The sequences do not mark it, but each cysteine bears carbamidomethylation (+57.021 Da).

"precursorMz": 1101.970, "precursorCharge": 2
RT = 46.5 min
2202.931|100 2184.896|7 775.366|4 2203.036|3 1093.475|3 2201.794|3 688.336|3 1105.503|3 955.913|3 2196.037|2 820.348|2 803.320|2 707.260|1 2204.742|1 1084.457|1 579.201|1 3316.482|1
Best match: YENGDQIDYGCLSGPNTGSR (confidence 90%)
Modified residues: only the fixed ones
Elemental formula: C90H135N27O36S
Calculated mass: 2201.9284 Da
Matched intensity: 85%
Bonds covered: 7 of 19
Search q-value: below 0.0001
Ion assignments: precursor = 2202.931; y8 = 775.366; y7 = 688.336; y11 = 1105.503; y18^2 = 955.913; b7 = 820.348; b7-NH3 = 803.320; b6 = 707.260; b5 = 579.201

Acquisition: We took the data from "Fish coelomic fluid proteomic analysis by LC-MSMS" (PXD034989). Digestion: trypsin. Tandem mass spectra were obtained on timsTOF Pro.